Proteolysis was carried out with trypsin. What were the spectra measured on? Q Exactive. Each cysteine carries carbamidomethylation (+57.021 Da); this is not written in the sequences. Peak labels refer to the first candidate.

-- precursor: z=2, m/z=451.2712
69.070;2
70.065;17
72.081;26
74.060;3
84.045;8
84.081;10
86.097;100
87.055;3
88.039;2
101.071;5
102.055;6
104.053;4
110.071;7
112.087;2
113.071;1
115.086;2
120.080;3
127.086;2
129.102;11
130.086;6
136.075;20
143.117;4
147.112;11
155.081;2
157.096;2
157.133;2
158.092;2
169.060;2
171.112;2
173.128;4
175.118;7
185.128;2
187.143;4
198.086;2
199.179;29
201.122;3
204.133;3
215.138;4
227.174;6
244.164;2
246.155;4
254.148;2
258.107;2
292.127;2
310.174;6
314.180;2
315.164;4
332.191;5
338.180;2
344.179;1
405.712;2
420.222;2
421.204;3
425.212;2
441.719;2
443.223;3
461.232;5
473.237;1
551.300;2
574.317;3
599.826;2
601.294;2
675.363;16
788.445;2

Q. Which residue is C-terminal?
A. K = lysine.

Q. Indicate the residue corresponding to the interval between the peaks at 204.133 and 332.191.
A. The peaks are 128.058 apart, matching glutamine (Q) with residue mass 128.059.

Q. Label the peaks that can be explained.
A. [(147.112, "y1"), (204.133, "y2"), (332.191, "y3"), (461.232, "y4"), (574.317, "y5"), (675.363, "y6"), (788.445, "y7"), (227.174, "b2"), (129.102, "y1-H2O"), (130.086, "y1-NH3"), (314.180, "y3-H2O"), (315.164, "y3-NH3"), (443.223, "y4-H2O"), (199.179, "a2"), (187.143, "IT-CO internal"), (215.138, "IT internal"), (258.107, "EQ internal"), (344.179, "TLE internal"), (74.060, "imm. T"), (84.045, "imm. E-H2O"), (84.081, "imm. K-NH3"), (86.097, "imm. L/I"), (101.071, "imm. Q"), (102.055, "imm. E")]

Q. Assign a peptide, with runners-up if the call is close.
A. {"IITLEQGK": "99%"}

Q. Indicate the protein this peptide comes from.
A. Methylmalonate-semialdehyde/malonate-semialdehyde dehydrogenase [acylating], mitochondrial (ALDH6A1, A0A671YPH3), residues 112 to 119.